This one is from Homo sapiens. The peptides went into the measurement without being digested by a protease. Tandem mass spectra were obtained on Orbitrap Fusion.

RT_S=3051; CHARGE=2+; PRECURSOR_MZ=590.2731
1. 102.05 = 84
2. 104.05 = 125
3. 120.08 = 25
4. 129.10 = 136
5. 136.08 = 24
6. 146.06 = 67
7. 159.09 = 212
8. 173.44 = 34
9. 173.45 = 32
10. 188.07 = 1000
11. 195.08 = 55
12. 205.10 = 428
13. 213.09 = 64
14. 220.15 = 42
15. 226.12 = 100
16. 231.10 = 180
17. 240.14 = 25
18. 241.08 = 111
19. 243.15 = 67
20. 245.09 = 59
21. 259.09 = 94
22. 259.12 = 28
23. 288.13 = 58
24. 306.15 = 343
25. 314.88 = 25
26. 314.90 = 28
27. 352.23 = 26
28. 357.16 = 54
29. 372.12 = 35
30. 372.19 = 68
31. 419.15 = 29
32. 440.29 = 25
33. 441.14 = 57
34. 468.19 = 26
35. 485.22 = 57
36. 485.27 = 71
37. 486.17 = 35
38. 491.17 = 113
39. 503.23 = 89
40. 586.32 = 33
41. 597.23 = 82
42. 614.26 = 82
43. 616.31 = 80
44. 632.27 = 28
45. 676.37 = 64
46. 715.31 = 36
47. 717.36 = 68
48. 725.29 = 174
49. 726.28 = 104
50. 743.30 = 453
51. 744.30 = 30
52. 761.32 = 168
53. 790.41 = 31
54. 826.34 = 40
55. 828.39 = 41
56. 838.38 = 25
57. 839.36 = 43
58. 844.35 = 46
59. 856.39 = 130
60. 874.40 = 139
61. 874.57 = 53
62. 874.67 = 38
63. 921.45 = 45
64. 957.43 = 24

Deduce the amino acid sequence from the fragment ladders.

Precursor at m/z 590.2731 and 2+, hence neutral mass 1178.532 Da.

y ladder as read from the C-terminus, with water plus a proton (19.018) as the base:
y1 205.10: +186.08 = W
y2 306.15: +101.05 = T
y? 676.37: +370.22 = an unresolved gap
y? 790.41: +114.04 = N
y? 921.45: +131.04 = M
What remains between the final y ion and the whole peptide (MH+)? 258.09 = possibly E + E

Reading the b ions from the N-terminus, with a proton (1.007) as the start:
b2 259.09: +258.08 = possibly E + E
b? 632.27: +373.18 = an unresolved gap
b? 761.32: +129.05 = E
b? 874.40: +113.08 = L/I
Last b -> MH+ - H2O (whole peptide): 287.13 = tentatively M + R, or T + W, order unknown

Joining the ladders at b 632.27 and y 676.37: 128.09 = K

These steps get as far as [258.08 Da]MNKELTW, leaving the gaps open. L stands for leucine or isoleucine, which have the same mass.

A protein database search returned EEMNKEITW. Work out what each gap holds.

EE weighs 258.085, for the gap of 258.08.
Total: 1178.528 Da calculated, 1178.532 Da from the precursor.

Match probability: 0.99
Explained peaks:
102.05: a1
104.05: imm(M)
159.09: imm(W)
205.10: y1
231.10: a2
241.08: b2-H2O
243.15: int NK
259.09: b2
288.13: y2-H2O
306.15: y2
372.12: b3-H2O
372.19: int NKE
485.27: int NKEI
486.17: b4-H2O
503.23: int EMNK
614.26: b5-H2O
632.27: b5
676.37: y5
743.30: b6-H2O
744.30: b6-NH3
761.32: b6
790.41: y6
856.39: b7-H2O
874.40: b7
921.45: y7
957.43: b8-H2O